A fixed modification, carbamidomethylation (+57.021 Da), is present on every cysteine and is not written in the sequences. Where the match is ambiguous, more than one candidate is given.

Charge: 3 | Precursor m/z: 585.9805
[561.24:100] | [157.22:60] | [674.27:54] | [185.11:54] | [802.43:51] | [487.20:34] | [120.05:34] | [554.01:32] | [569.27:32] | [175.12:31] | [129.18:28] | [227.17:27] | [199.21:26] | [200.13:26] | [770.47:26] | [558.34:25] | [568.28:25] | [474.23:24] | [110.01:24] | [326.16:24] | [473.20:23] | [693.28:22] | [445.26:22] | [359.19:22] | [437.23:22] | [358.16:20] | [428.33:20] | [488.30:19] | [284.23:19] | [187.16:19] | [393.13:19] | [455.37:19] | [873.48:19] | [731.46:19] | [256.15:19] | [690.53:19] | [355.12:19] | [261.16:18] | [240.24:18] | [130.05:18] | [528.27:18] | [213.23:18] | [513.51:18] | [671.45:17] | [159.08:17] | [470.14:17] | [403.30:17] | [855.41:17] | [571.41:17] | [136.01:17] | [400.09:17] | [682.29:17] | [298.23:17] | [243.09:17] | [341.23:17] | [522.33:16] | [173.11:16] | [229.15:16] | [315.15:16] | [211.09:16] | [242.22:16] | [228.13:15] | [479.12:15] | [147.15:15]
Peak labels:
y1 +R 175.12
y3 +NN 403.30
y4 +A 474.23
y5 +S 561.24
y6 +L 674.27
y7 +Q 802.43
y8 +A 873.48
y8(2+) 437.23
y10(2+) +EL 558.34
b2 +AL 185.11
b3 +V 284.23
b5 +DE 528.27
b7 +LE 770.47
a2 157.22
a3 256.15
Sequence: ALVDELELAQLSANNR, 0.99
Mods: none
Molecular formula: C74H126N22O27
Monoisotopic mass: 1754.9163 Da
Precursor mass error: +1.9 ppm
Intensity explained: 35%
Backbone bonds with an ion: 12 of 15
Neutral mass: 1754.920 Da
Order taken from the database: A1-L2, D4-E5

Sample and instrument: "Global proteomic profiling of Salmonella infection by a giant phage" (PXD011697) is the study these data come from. Species sampled: Salmonella phage SPN3US. Digest: trypsin. For these measurements the instrument was Orbitrap Fusion Lumos. Low-resolution MS/MS; allow 0.5 m/z on fragment masses.